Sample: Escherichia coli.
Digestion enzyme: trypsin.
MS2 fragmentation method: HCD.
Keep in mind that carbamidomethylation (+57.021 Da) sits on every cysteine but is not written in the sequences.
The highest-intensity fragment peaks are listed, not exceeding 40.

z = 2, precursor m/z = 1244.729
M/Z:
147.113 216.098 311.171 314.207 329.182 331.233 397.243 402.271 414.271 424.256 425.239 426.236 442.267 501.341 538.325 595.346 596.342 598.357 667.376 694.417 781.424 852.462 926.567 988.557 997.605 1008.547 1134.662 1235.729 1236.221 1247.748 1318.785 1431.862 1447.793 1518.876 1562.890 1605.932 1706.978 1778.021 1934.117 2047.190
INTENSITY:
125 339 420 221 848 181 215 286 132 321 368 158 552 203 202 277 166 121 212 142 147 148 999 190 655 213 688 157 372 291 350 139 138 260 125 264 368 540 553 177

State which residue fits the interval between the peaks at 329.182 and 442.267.
Gap of 113.085 observed, consistent with residue mass 113.084 for leucine or isoleucine (L/I).

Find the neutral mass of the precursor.
Evaluating 2 × (m/z − 1.00728) gives 2487.443 Da.

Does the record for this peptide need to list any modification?
No, nothing to report.

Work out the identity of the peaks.
y1+ 147.113; y3+ 331.233; y4+ 402.271; y5+ 501.341; y9+ 926.567; y10+ 997.605; y11+ 1134.662; y12+ 1247.748; y13+ 1318.785; y14+ 1431.862; y16+ 1605.932; y17+ 1706.978; y18+ 1778.021; y20+ 1934.117; y21+ 2047.190; b2+ 216.098; b3+ 329.182; b4+ 442.267; b16+ 1562.890; y3-NH3+ 314.207; b3-H2O+ 311.171; b4-H2O+ 424.256; b4-NH3+ 425.239; b5-NH3+ 538.325; b6-NH3+ 595.346; b7-NH3+ 694.417; a4+ 414.271; precursor-H2O++ 1235.729; precursor-NH3++ 1236.221; internal-PSQI 426.236; internal-PSQIVA 596.342

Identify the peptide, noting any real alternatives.
1. QSLLIGVATSSLALHAPSQIVAAIK	near certain

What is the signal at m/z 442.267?
That peak, m/z 442.267, is b4+: the first 4 residues (QSLL), charge 1+.

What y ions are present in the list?
y1, y3, y4, y5, y9, y10, y11, y12, y13, y14, y16, y17, y18, y20 and y21.

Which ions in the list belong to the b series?
b2, b3, b4 and b16.

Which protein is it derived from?
Lactose operon repressor (lacI, P03023), residues 60 to 84 (shared; other genes: 1).